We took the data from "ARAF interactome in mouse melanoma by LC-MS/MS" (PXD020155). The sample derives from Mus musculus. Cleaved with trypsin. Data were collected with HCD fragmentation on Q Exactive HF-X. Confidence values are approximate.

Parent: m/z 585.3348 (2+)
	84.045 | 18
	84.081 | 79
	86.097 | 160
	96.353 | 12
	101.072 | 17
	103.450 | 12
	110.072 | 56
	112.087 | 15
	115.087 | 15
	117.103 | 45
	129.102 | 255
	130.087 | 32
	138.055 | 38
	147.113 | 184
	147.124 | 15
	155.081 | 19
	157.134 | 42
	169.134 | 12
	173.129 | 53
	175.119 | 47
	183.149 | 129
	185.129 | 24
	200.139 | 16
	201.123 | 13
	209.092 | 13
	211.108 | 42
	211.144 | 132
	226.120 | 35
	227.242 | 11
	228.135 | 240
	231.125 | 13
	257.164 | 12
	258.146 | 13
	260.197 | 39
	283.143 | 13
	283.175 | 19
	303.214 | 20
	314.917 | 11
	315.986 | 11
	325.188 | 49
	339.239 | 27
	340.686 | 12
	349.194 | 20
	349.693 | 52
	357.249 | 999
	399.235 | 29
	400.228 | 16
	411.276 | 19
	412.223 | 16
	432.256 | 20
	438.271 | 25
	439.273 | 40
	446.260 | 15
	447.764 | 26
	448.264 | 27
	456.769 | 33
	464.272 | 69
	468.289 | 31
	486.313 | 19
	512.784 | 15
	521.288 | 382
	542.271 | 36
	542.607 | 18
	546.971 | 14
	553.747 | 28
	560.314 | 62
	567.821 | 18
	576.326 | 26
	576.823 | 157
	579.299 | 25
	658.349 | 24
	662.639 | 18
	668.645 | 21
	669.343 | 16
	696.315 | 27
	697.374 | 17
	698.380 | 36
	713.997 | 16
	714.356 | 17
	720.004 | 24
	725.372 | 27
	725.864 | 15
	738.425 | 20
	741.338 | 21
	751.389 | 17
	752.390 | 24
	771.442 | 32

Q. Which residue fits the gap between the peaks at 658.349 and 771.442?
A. The peaks are 113.093 apart, matching leucine or isoleucine (L/I) with residue mass 113.084.

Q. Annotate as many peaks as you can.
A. 147.113 y1 +K, 432.256 y3 +RE, 658.349 y5 +PE, 771.442 y6 +I, 464.272 y7 2+ +R, 399.235 b3 +IER, 738.425 b6 +IPE, 447.764 b7 2+ +R, 129.102 y1-H2O, 130.087 y1-NH3, 258.146 y2-H2O, 576.326 precursor-H2O 2+, 576.823 precursor-NH3 2+, 84.045 imm. E-H2O, 84.081 imm. K-NH3, 86.097 imm. L/I, 112.087 imm. R-NH3, 448.264 b7 2+ 13C

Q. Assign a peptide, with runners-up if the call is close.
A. IERIPEREK
Probability: 98%
Runners-up: nothing close

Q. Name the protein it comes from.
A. UPF3 regulator of nonsense transcripts homolog B (yeast) (Upf3b, Q3ULL6), residues 253 to 261.

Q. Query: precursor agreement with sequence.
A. The deviation from the calculated m/z of 585.3355 is -1.2 ppm.

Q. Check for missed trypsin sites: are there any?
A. 2: after R3 and R7.